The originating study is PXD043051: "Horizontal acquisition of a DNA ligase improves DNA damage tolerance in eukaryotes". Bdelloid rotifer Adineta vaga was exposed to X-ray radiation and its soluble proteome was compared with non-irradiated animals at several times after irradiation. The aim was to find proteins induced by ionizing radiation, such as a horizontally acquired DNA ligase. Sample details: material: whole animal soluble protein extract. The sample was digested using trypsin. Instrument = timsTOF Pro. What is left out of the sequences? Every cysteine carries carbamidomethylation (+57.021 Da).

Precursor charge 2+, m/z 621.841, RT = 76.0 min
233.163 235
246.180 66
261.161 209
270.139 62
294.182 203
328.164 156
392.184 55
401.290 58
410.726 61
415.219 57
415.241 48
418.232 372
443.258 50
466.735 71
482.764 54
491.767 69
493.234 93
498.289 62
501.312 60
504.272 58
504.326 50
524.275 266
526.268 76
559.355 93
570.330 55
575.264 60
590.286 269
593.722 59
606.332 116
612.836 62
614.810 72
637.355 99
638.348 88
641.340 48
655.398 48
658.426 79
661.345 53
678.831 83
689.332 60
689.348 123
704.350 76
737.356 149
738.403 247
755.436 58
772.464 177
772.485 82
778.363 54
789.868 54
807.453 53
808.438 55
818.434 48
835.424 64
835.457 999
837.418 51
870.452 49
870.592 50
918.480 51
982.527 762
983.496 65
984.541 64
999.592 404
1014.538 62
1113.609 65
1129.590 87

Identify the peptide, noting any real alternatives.
IFFPTIYDVK
Confidence: firm, 99%

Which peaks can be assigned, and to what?
| m/z | ion |
|---|---|
| 246.180 | y2 |
| 524.275 | y4 |
| 637.355 | y5 |
| 738.403 | y6 |
| 835.457 | y7 |
| 418.232 | y7++ |
| 982.527 | y8 |
| 491.767 | y8++ |
| 1129.590 | y9 |
| 261.161 | b2 |
| 606.332 | b5 |
| 818.434 | y7-NH3 |
| 482.764 | y8-H2O++ |
| 233.163 | a2 |
| 612.836 | p-H2O++ |
| 392.184 | int IYD |
| 590.286 | int PTIYD |
| 689.348 | int PTIYDV |

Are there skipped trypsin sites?
None were missed.